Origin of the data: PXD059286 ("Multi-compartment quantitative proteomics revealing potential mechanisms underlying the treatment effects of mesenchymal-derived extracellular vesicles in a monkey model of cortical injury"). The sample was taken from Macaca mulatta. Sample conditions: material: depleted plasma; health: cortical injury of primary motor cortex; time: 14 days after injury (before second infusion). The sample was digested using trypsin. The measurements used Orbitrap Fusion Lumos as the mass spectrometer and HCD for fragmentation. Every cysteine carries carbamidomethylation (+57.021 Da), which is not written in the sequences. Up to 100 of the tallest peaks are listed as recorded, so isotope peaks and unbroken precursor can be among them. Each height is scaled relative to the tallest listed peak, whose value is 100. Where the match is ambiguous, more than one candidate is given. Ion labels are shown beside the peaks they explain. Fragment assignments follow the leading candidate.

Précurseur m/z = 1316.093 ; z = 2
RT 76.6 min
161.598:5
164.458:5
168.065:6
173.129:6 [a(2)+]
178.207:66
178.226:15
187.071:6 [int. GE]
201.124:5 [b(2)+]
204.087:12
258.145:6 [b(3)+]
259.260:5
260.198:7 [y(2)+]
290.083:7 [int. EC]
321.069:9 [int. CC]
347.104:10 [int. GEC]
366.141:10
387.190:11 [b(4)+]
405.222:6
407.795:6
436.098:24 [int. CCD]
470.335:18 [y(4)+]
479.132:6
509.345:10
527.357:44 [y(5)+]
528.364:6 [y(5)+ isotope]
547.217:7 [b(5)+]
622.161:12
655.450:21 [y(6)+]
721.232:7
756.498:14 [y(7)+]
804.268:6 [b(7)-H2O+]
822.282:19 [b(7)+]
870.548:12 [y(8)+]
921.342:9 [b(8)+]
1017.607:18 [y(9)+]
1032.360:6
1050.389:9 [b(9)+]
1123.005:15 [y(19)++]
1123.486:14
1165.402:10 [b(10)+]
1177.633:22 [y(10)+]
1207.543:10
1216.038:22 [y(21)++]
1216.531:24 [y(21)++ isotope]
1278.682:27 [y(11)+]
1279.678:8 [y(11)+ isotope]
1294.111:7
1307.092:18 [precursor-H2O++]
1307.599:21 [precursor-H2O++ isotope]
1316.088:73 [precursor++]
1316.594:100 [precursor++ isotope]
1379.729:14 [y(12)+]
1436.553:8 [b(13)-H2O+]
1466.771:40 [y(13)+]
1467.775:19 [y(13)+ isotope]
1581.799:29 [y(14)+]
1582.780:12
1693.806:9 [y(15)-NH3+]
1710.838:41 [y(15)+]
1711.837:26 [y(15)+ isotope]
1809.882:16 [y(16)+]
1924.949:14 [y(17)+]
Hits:
1. SLGECCDVEDSTTCFNTKGPLLK	99%
PTMs: only the fixed ones | Chemical formula: C108H175N29O41S3 | Intensity explained: 79% | Bonds covered: 19 of 22 | Protein: Vitamin D-binding protein (GC, F6WR51) | Protein positions: 387-409 | Precursor neutral mass: 2630.171 Da | Stretches of unproven order: S1-L2, P20-L21, L22-K23